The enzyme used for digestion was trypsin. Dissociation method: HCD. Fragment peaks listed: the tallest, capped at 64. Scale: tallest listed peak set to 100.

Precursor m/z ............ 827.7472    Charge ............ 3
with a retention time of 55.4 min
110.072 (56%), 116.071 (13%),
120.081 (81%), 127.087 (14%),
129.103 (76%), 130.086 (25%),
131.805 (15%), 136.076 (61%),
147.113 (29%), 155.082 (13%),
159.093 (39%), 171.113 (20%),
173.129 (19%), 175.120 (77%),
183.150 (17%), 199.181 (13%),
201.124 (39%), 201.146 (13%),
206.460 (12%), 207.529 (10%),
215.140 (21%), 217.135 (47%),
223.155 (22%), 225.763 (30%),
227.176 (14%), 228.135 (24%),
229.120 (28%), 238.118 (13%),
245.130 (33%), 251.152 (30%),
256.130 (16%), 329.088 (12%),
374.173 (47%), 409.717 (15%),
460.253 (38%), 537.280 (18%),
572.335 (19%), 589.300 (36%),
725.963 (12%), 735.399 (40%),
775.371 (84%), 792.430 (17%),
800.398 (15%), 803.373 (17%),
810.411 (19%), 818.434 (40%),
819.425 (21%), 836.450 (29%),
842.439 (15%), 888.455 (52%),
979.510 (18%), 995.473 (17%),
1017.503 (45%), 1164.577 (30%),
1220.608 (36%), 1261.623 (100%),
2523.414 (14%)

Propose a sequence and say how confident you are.
HILHAYTPGTEPFEIWEGLDR, probability 0.99

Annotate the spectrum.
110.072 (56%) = Imm-H, 116.071 (13%) = none,
120.081 (81%) = Imm-F, 127.087 (14%) = int PG-CO,
129.103 (76%) = none, 130.086 (25%) = none,
131.805 (15%) = none, 136.076 (61%) = Imm-Y,
147.113 (29%) = none, 155.082 (13%) = int PG,
159.093 (39%) = Imm-W, 171.113 (20%) = int GL,
173.129 (19%) = none, 175.120 (77%) = y1,
183.150 (17%) = none, 199.181 (13%) = int IL-CO,
201.124 (39%) = int LD-CO, 201.146 (13%) = none,
206.460 (12%) = none, 207.529 (10%) = none,
215.140 (21%) = none, 217.135 (47%) = int PF-CO,
223.155 (22%) = a2, 225.763 (30%) = none,
227.176 (14%) = int IL, 228.135 (24%) = none,
229.120 (28%) = int LD, 238.118 (13%) = int TPG-H2O,
245.130 (33%) = int PF, 251.152 (30%) = b2,
256.130 (16%) = int TPG, 329.088 (12%) = none,
374.173 (47%) = int EPF, 409.717 (15%) = b7-H2O²⁺,
460.253 (38%) = y4, 537.280 (18%) = b10-H2O²⁺,
572.335 (19%) = b5, 589.300 (36%) = y5,
725.963 (12%) = none, 735.399 (40%) = b6,
775.371 (84%) = y6, 792.430 (17%) = none,
800.398 (15%) = none, 803.373 (17%) = none,
810.411 (19%) = none, 818.434 (40%) = b7-H2O,
819.425 (21%) = none, 836.450 (29%) = b7,
842.439 (15%) = none, 888.455 (52%) = y7,
979.510 (18%) = none, 995.473 (17%) = none,
1017.503 (45%) = y8, 1164.577 (30%) = y9,
1220.608 (36%) = b11, 1261.623 (100%) = y10,
2523.414 (14%) = none